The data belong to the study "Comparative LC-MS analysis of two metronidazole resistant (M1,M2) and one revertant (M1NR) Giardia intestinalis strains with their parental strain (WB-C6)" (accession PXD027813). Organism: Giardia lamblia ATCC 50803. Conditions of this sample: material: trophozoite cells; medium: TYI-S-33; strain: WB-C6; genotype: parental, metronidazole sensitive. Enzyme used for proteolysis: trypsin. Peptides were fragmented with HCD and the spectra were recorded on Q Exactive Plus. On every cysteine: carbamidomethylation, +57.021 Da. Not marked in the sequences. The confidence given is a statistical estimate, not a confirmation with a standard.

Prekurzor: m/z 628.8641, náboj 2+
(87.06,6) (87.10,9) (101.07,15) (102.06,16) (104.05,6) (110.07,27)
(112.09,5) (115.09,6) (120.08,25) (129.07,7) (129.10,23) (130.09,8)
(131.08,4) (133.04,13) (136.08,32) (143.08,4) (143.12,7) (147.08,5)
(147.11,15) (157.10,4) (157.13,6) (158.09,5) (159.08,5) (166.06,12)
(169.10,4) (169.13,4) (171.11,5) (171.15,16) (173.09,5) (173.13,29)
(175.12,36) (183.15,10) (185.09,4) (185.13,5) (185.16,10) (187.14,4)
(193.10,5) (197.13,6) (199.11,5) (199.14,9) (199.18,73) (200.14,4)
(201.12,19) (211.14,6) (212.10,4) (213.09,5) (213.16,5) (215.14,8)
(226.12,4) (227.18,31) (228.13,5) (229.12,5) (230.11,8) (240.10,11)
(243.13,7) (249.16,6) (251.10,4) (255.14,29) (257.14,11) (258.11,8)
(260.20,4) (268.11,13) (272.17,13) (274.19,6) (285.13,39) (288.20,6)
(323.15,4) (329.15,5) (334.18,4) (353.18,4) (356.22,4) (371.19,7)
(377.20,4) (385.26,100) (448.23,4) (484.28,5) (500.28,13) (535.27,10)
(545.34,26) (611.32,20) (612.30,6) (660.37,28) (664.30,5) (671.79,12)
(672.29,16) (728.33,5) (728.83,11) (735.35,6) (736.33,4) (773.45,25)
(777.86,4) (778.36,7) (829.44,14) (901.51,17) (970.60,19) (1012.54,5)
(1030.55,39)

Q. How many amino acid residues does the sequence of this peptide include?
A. 11 residues in total.

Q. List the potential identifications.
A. IIEQLDGTVLR, probability 0.99

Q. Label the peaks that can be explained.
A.
- 199.18: a2
- 1030.55: y9
- 175.12: y1
- 227.18: b2
- 660.37: y6
- 545.34: y5
- 773.45: y7
- 901.51: y8
- 102.06: Imm-E
- 101.07: Imm-Q
- 371.19: internal IEQ
- 288.20: y2
- 484.28: b4
- 1012.54: y9-H2O
- 112.09: Imm-R-NH3
- 158.09: y1-NH3
- 356.22: b3
- 353.18: internal IEQ-H2O

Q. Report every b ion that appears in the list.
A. b2, b3 and b4.